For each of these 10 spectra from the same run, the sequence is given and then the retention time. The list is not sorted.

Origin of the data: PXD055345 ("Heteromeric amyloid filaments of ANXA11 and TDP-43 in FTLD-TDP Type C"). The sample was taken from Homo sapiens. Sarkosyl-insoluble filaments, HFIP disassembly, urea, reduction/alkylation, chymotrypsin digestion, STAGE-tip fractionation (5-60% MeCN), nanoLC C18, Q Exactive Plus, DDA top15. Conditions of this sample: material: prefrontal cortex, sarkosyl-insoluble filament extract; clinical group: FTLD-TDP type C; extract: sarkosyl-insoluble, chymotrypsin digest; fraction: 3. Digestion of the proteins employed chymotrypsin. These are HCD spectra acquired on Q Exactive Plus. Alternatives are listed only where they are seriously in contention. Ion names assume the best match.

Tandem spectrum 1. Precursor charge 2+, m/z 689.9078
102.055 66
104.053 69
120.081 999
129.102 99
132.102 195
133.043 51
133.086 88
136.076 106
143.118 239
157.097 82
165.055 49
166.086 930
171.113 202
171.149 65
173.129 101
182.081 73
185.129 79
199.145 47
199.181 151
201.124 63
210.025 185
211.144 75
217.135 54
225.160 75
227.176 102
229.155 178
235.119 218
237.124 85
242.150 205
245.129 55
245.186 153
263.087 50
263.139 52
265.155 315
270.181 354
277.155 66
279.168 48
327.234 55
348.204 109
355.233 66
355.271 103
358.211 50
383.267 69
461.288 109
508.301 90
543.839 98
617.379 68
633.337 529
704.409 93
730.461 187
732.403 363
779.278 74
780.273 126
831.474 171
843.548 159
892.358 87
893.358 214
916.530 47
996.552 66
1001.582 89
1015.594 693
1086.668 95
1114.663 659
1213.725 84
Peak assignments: y1 = 166.086, y2 = 265.155, y9 = 996.552, b2 = 157.097, b3 = 270.181, b4 = 383.267, b6 = 617.379, b7 = 730.461, b8 = 843.548, b10 = 1015.594, b10²⁺ = 508.301, b11 = 1114.663, b12 = 1213.725, a2 = 129.102, a4 = 355.271, a11 = 1086.668, internal GL-CO = 143.118, internal GL = 171.113, internal VV-CO = 171.149, internal VV = 199.145, internal LI-CO = 199.181, internal IP = 211.144, internal LI = 227.176, internal PH = 235.119, internal IPH = 348.204, internal LIPH = 461.288, internal PHLLGD = 633.337, Imm-F = 120.081
Proposed peptide: VGLIPHLLGDVVF
Chance of being right: 0.99
Eluted at 98.2 min

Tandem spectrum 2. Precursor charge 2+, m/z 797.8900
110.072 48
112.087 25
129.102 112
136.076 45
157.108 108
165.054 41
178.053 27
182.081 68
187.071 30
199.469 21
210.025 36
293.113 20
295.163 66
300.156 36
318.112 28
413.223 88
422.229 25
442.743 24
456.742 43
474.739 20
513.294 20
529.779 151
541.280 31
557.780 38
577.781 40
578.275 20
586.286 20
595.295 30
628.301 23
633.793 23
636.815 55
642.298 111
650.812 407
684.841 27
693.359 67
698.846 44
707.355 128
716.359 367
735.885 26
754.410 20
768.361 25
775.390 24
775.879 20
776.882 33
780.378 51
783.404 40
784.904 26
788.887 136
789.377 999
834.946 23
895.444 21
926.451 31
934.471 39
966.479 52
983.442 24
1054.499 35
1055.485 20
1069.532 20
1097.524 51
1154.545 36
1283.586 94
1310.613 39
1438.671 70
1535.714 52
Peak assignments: y1 = 182.081, y2 = 295.163, y8 = 926.451, y9 = 983.442, y10 = 1054.499, y12 = 1310.613, y13 = 1438.671, b3 = 413.223, b4 = 541.280, b8²⁺ = 456.742, b10²⁺ = 557.780, b11²⁺ = 586.286, b12²⁺ = 650.812, b13²⁺ = 707.355, b5-NH3 = 595.295, b8-NH3 = 895.444, b9-NH3 = 966.479, b10-NH3 = 1097.524, b11-NH3 = 1154.545, b11-NH3²⁺ = 577.781, b12-NH3 = 1283.586, b12-NH3²⁺ = 642.298, b13-NH3²⁺ = 698.846, precursor-H2O²⁺ = 788.887, precursor-NH3²⁺ = 789.377, internal GE = 187.071, internal GEL = 300.156, internal MGE = 318.112, Imm-R-NH3 = 112.087, Imm-Y = 136.076
Proposed peptide: RQQQAGRSAMGELY
Chance of being right: 0.99
Eluted at 38.3 min

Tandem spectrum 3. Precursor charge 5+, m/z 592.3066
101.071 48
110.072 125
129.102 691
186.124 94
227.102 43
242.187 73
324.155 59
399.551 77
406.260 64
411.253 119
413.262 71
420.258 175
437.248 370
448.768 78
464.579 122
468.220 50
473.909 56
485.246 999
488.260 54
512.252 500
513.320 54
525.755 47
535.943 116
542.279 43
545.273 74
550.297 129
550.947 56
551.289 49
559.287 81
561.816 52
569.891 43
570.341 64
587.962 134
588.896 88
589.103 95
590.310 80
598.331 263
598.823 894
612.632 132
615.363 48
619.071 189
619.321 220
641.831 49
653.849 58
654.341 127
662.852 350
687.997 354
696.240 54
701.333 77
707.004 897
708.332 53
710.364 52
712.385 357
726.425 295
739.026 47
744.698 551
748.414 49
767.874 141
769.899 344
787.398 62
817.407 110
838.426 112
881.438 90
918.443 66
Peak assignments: y8²⁺ = 437.248, y10²⁺ = 550.297, y11²⁺ = 598.823, y11³⁺ = 399.551, y12²⁺ = 662.852, y13²⁺ = 712.385, y14²⁺ = 769.899, y15²⁺ = 838.426, y15³⁺ = 559.287, y16²⁺ = 918.443, y16³⁺ = 612.632, y18³⁺ = 687.997, y19³⁺ = 707.004, y20³⁺ = 744.698, y21³⁺ = 787.398, b4 = 485.246, b5 = 598.331, b6 = 726.425, b7²⁺ = 420.258, b8²⁺ = 448.768, b10²⁺ = 561.816, b11²⁺ = 641.831, b12²⁺ = 710.364, b12³⁺ = 473.909, b13²⁺ = 767.874, b13³⁺ = 512.252, b14²⁺ = 817.407, b14³⁺ = 545.273, b15²⁺ = 881.438, b15³⁺ = 587.962, y11-NH3²⁺ = 590.310, y12-H2O²⁺ = 653.849, y12-NH3²⁺ = 654.341, b4-NH3 = 468.220, b7-H2O²⁺ = 411.253, a2 = 186.124, precursor-NH3⁵⁺ = 588.896, internal PE = 227.102, internal IK = 242.187, internal PPE = 324.155, Imm-Q = 101.071, Imm-H = 110.072
Proposed peptide: NVRDIKIGPEC[+57.0215]HDVQPPEGRSRDGLL
Chance of being right: 0.99
Eluted at 61.5 min

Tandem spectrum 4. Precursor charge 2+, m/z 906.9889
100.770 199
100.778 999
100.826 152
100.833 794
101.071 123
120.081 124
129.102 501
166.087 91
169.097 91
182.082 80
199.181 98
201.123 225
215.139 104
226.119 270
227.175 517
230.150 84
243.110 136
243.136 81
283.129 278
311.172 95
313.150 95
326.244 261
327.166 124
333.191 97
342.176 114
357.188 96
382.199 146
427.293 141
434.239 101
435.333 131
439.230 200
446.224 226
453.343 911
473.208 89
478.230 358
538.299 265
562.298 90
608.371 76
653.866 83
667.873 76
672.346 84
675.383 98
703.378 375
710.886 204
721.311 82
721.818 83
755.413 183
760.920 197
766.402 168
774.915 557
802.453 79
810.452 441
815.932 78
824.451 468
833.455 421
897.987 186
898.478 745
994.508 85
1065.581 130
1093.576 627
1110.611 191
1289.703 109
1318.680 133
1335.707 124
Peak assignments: y1 = 166.087, y6 = 703.378, y7 = 802.453, b3 = 357.188, b6 = 755.413, b9 = 1110.611, b11²⁺ = 653.866, b12²⁺ = 710.886, b13²⁺ = 774.915, b14²⁺ = 824.451, b8-NH3 = 994.508, b9-NH3 = 1093.576, b11-NH3 = 1289.703, b13-NH3²⁺ = 766.402, b14-NH3²⁺ = 815.932, precursor-H2O²⁺ = 897.987, precursor-NH3²⁺ = 898.478, internal PVN = 311.172, internal VNQ = 342.176, internal PVNQ = 439.230, internal PVNQV = 538.299, Imm-Q = 101.071, Imm-F = 120.081
Proposed peptide: ARERLEQQVPVNQVF
Chance of being right: 0.99
Eluted at 67.9 min

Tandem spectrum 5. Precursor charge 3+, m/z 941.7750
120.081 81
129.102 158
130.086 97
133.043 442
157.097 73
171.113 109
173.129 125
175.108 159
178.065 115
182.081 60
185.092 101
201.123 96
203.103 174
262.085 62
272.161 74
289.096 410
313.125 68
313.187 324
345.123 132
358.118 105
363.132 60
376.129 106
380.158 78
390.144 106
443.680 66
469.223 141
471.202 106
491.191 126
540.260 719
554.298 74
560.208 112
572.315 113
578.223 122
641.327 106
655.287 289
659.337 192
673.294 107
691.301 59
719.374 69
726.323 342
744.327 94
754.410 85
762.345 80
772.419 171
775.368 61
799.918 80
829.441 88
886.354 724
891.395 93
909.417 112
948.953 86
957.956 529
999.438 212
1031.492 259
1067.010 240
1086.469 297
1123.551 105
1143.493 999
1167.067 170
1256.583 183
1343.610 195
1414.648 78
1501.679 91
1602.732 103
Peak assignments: y1 = 182.081, y2 = 313.125, y3 = 469.223, y4 = 540.260, y5 = 655.287, y6 = 726.323, y7 = 886.354, y7²⁺ = 443.680, y8 = 999.438, y9 = 1086.469, y10 = 1143.493, y11 = 1256.583, y12 = 1343.610, y13 = 1414.648, y14 = 1501.679, y15 = 1602.732, y18²⁺ = 957.956, y19²⁺ = 1031.492, y20²⁺ = 1067.010, y21²⁺ = 1123.551, y22²⁺ = 1167.067, b2 = 203.103, b3 = 363.132, b4 = 491.191, b5 = 578.223, b7 = 762.345, b8 = 909.417, y18-H2O²⁺ = 948.953, b2-H2O = 185.092, b3-H2O = 345.123, b5-H2O = 560.208, b6-H2O = 673.294, b8-H2O = 891.395, b15-H2O²⁺ = 775.368, a2 = 175.108, internal IG = 171.113, internal SI-CO = 173.129, internal SI = 201.123, internal TC[+57.0215] = 262.085, internal SIA = 272.161, internal C[+57.0215]Q = 289.096, internal PSK = 313.187, internal C[+57.0215]QS-H2O = 358.118, internal C[+57.0215]QS = 376.129, internal TC[+57.0215]Q = 390.144, Imm-F = 120.081, Imm-C(cam) = 133.043
Proposed peptide: TTC[+57.0215]QSIAFPSKTSASIGSLC[+57.0215]ADARMY
Chance of being right: 0.99
Eluted at 90.3 min

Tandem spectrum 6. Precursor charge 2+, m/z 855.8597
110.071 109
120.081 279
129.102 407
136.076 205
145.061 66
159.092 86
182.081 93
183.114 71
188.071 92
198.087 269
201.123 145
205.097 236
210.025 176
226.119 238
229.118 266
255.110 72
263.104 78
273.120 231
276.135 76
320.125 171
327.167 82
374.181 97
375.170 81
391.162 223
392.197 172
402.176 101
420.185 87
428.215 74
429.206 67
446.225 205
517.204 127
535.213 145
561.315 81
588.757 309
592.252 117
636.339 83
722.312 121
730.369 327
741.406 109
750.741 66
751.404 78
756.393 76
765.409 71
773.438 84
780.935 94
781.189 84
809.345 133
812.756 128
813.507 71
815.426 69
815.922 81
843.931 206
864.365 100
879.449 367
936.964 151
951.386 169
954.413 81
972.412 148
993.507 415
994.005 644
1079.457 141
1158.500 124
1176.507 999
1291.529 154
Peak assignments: y1 = 205.097, y4 = 592.252, y7 = 864.365, y8 = 951.386, y10 = 1079.457, y11 = 1176.507, y11²⁺ = 588.757, y12 = 1291.529, b2 = 145.061, b4 = 273.120, b5 = 420.185, b6 = 535.213, y11-H2O = 1158.500, b3-H2O = 198.087, b4-H2O = 255.110, b5-H2O = 402.176, b6-H2O = 517.204, internal PGA = 226.119, internal AGF = 276.135, internal GFD = 320.125, internal AGFD = 391.162, Imm-H = 110.071, Imm-F = 120.081, Imm-Y = 136.076, Imm-W = 159.092
Proposed peptide: GSAGFDPGASGSQHSYW
Chance of being right: 0.99
Eluted at 70.3 min

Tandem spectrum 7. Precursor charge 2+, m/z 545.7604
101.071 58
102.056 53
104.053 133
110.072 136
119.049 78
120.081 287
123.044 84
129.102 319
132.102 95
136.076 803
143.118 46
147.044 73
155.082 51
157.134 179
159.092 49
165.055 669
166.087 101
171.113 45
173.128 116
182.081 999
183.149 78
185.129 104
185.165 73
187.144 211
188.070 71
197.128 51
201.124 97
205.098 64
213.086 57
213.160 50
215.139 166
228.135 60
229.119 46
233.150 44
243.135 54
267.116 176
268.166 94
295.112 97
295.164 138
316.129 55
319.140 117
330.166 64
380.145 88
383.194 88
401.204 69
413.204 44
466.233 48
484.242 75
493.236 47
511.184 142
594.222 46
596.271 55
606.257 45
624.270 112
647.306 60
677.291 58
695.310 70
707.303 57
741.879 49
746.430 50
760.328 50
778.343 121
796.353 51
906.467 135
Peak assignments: y1 = 182.081, y2 = 295.164, b2 = 295.112, b4 = 511.184, b5 = 624.270, b6 = 695.310, b7 = 796.353, b5-H2O = 606.257, b6-H2O = 677.291, b7-H2O = 778.343, a2 = 267.116, a5 = 596.271, internal TDL = 330.166, internal YTD = 380.145, internal TDLA = 401.204, Imm-M = 104.053, Imm-Y = 136.076
Proposed peptide: MYTDLATIY
Chance of being right: 0.99
Eluted at 92.2 min

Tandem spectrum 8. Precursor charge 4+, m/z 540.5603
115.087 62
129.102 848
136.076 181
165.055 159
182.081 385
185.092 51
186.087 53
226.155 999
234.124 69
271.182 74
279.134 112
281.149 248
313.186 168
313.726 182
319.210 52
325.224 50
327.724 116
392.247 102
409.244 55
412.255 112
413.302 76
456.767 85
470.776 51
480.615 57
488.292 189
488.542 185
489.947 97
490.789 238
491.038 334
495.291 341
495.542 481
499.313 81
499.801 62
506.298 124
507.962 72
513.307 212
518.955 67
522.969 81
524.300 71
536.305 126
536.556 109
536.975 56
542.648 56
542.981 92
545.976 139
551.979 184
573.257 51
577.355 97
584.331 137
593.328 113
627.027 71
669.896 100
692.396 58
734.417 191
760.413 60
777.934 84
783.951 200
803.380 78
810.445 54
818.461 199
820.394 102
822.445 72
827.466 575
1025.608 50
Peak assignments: y1 = 182.081, y2 = 281.149, y3 = 409.244, y4 = 506.298, y5 = 593.328, y6 = 692.396, b3 = 413.302, b4²⁺ = 271.182, b5²⁺ = 327.724, b6²⁺ = 392.247, b7²⁺ = 456.767, b8 = 1025.608, b8²⁺ = 513.307, b9²⁺ = 577.355, b11²⁺ = 669.896, b12²⁺ = 734.417, b12³⁺ = 489.947, b13²⁺ = 783.951, b13³⁺ = 522.969, b14²⁺ = 827.466, b14³⁺ = 551.979, b15³⁺ = 584.331, b16³⁺ = 627.027, b5-NH3²⁺ = 319.210, b14-H2O²⁺ = 818.461, precursor-NH3⁴⁺ = 536.305, internal SPK = 313.186, internal PKV = 325.224, internal VSPK = 412.255, Imm-Y = 136.076, precursor-NH3⁴⁺ 13C = 536.556
Proposed peptide: RKKQIEELKGQEVSPKVY
Chance of being right: 0.99
Eluted at 33.8 min

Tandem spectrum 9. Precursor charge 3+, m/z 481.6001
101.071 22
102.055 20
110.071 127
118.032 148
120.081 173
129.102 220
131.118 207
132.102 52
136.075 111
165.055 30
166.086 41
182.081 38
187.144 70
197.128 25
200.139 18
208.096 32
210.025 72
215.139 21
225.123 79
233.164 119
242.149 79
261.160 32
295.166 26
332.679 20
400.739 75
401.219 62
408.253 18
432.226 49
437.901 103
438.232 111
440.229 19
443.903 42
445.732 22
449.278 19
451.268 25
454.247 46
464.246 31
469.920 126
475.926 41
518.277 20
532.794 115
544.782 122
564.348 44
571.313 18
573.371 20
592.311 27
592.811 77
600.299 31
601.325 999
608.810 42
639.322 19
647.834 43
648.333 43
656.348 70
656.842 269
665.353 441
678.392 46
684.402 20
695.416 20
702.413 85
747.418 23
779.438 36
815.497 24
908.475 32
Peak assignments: y1 = 132.102, y2 = 295.166, y3 = 451.268, y4 = 564.348, y5 = 678.392, y6 = 779.438, y7 = 908.475, y8²⁺ = 532.794, y9²⁺ = 601.325, y9³⁺ = 401.219, y10²⁺ = 665.353, y10³⁺ = 443.903, b2 = 242.149, b5²⁺ = 332.679, b7²⁺ = 440.229, b10²⁺ = 656.348, y9-NH3²⁺ = 592.811, y10-NH3²⁺ = 656.842, b2-NH3 = 225.123, b4-NH3 = 518.277, b10-NH3²⁺ = 647.834, precursor-NH3³⁺ = 475.926, Imm-Q = 101.071, Imm-E = 102.055, Imm-H = 110.071, Imm-Y = 136.075, b10-NH3²⁺ 13C = 648.333
Proposed peptide: LQHRETNLRYL
Chance of being right: 0.99
Eluted at 36.8 min

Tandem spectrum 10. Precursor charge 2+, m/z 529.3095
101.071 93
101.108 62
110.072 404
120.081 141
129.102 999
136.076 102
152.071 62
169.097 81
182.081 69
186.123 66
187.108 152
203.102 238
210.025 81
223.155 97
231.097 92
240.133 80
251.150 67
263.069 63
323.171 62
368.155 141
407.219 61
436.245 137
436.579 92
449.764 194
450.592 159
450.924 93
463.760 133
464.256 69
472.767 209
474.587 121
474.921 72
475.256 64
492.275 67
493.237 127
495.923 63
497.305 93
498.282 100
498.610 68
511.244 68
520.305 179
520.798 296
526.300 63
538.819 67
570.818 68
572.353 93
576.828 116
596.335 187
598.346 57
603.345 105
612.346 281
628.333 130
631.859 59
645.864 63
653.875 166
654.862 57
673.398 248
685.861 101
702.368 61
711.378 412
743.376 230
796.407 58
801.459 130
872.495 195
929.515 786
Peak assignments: y5 = 572.353, y6 = 673.398, y7 = 801.459, y8 = 872.495, y9 = 929.515, b2 = 186.123, b8²⁺ = 407.219, b9²⁺ = 463.760, b2-NH3 = 169.097, b3-NH3 = 240.133, b8-NH3 = 796.407, a1 = 101.108, precursor-H2O²⁺ = 520.305, precursor-NH3²⁺ = 520.798, Imm-Q = 101.071
Proposed peptide: KGAQTGRNLL
Chance of being right: 0.99
Eluted at 25.3 min